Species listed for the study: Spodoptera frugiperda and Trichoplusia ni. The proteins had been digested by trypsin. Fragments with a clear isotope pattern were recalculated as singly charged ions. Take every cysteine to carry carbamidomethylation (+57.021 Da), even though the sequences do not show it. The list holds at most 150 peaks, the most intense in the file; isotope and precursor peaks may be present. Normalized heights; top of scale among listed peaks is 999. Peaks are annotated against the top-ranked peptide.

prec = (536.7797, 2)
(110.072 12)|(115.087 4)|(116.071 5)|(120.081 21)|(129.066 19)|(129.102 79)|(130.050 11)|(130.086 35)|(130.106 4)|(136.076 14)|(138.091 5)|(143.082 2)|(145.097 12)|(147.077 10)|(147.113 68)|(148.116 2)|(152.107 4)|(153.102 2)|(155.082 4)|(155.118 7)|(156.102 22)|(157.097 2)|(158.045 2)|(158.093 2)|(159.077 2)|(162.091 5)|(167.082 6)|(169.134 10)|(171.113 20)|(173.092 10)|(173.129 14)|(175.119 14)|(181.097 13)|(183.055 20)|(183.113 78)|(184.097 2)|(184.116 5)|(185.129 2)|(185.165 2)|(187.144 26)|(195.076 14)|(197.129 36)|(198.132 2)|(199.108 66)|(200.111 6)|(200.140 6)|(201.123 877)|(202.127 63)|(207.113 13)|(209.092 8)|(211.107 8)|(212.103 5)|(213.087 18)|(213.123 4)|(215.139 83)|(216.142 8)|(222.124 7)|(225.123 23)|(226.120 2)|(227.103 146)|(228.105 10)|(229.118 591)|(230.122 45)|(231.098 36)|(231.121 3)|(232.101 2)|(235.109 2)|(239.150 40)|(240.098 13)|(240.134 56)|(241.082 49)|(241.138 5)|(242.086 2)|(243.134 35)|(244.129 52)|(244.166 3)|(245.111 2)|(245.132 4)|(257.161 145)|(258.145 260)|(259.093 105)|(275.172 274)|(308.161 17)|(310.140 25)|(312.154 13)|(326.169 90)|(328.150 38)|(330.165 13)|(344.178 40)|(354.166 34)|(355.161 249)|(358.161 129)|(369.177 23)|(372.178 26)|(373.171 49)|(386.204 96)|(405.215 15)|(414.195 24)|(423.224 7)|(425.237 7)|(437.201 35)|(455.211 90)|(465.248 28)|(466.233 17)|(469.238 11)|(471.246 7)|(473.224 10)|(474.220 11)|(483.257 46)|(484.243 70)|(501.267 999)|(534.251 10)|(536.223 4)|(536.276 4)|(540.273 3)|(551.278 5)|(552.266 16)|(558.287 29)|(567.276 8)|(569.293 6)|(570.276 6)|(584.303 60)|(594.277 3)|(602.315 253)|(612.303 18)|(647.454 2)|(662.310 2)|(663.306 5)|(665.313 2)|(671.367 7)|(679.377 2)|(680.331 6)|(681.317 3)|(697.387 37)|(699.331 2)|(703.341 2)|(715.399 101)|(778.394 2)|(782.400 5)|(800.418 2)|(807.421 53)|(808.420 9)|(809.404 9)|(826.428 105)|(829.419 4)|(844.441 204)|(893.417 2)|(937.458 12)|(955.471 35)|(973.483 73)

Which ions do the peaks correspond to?
147.11 y1 +K
275.17 y2 +Q
501.27 y4 +PE
602.32 y5 +T
715.40 y6 +L
844.44 y7 +E
973.48 y8 +E
229.12 b2 +VE
358.16 b3 +E
471.25 b4 +L
129.10 y1-H2O
130.09 y1-NH3
257.16 y2-H2O
258.15 y2-NH3
386.20 y3-H2O
483.26 y4-H2O
484.24 y4-NH3
584.30 y5-H2O
697.39 y6-H2O
826.43 y7-H2O
955.47 y8-H2O
211.11 b2-H2O
201.12 a2
330.17 a3
171.11 int TP-CO
181.10 int TP-H2O
187.14 int LT-CO
197.13 int LT-H2O
199.11 int TP
209.09 int PE-H2O
215.14 int LT
225.12 int EL-H2O
227.10 int PE
231.10 int EE-CO
241.08 int EE-H2O
243.13 int EL
259.09 int EE
310.14 int TPE-H2O
328.15 int TPE
354.17 int EEL-H2O
355.16 int PEQ
372.18 int EEL
473.22 int EELT
130.11 y1-H2O M+1
148.12 y1 M+1
198.13 int LT-H2O M+1
200.11 int TP M+1
202.13 a2 M+1
216.14 int LT M+1
228.11 int PE M+1
230.12 b2 M+1
232.10 int EE-CO M+1
242.09 int EE-H2O M+1

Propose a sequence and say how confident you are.
VEELTPEQK [99%]

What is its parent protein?
Eukaryotic translation initiation factor 3 subunit J (LOC118266181, A0A9R0EV97, Spodoptera frugiperda), residues 87 to 95 (shared; other genes: 1).

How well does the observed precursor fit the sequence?
That is an error of 0.0 ppm, since the calculated m/z is 536.7797.

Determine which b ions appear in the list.
b2, b3 and b4.

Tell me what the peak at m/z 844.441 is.
m/z 844.441 = y7; the last 7 residues (ELTPEQK), charge 1+.